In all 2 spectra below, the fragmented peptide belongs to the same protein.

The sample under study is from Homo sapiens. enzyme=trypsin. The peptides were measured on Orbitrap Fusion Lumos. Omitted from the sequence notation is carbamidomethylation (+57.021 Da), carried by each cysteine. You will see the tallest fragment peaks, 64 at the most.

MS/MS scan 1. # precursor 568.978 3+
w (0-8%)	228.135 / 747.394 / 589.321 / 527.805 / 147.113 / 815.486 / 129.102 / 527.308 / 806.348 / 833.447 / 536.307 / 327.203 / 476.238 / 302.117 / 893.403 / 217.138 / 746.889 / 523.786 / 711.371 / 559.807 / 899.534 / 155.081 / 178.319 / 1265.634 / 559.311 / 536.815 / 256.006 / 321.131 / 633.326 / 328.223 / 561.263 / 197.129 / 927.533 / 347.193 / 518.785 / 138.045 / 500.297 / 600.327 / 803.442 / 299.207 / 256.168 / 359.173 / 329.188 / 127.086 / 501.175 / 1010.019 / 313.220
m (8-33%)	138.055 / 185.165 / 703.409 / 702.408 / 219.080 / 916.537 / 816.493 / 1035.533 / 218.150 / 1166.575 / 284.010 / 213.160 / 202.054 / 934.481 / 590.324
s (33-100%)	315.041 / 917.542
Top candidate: VLAGVVMTTGTDVKDAK
Conf.: 99%
Explained peaks: y1-H2O 129.102; y1 147.113; a2 185.165; b2 213.160; y2 218.150; y12++ 633.326; y14++ 711.371; y15++ 746.889; y15++ isotope 747.394; y9 934.481; y10 1035.533; y11 1166.575; y12 1265.634
Probably mixed in: AM[Oxidation]TILLEEAK [z=2] - b2 219.080; y3 347.193; y4 476.238; y5 589.321; y6 702.408; y7 815.486; y8 916.537

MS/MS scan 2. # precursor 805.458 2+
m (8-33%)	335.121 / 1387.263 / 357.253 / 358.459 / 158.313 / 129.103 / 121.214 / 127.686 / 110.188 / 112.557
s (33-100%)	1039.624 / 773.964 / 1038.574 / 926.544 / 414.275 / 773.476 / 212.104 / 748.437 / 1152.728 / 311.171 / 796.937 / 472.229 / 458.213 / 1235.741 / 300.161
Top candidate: NPVM[Oxidation]ILNELRPGLK
Conf.: 99%
Explained peaks: y1-H2O 129.103; b2 212.104; b3 311.171; y4 414.275; b4 458.213; y13++ 748.437; parent-NH3++ 796.937; y8 926.544; y9 1039.624; y10 1152.728

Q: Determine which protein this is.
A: Double-stranded RNA-specific editase 1 (ADARB1, P78563).

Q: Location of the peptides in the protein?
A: NPVMILNELRPGLK (235-248), VLAGVVMTTGTDVKDAK (351-367).

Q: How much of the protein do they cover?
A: 31 of its 741 residues (4%).